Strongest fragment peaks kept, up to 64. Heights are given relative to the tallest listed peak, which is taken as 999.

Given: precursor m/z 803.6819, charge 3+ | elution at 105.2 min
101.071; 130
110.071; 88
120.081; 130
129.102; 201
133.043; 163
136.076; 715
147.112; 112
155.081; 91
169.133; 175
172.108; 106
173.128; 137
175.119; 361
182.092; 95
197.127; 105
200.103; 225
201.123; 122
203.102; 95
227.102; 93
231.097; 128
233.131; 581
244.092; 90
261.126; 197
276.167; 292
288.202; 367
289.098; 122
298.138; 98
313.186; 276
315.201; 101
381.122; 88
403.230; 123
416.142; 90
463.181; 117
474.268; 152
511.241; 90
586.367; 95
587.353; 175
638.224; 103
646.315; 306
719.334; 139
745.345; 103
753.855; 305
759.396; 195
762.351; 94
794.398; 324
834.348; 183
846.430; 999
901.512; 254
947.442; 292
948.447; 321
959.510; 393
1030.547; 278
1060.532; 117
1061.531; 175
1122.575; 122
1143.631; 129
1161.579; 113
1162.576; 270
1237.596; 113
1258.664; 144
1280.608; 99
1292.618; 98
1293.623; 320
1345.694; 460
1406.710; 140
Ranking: {"GYC[Carbamidomethyl]QEAYDGQDYISLNEDLR": "99%"}
Molecular formula: C102H149N27O39S
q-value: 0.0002
Neutral mass: 2408.024 Da
What each peak is:
101.07,imm. Q
133.04,imm. C(cam)
136.08,imm. Y
175.12,y1
288.20,y2
381.12,b3
403.23,y3
416.14,internal DGQD
638.22,b5
646.32,y5
759.40,y6
846.43,y7
959.51,y8
1122.58,y9
1237.60,y10
Probably co-isolated: QAIMTILDQEADTR (2+, m/z 802.90): b2 200.10, y2 276.17, b3 313.19, y6 719.33, y8 947.44, y9 1060.53, y10 1161.58, y11 1292.62

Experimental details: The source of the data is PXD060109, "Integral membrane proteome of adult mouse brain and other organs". Sample organism: Mus musculus. Conditions of this sample: genotype: wild type; material: intestine; extract: integral membrane fraction (carbonate-extracted); time: adult. The proteins were cleaved with trypsin.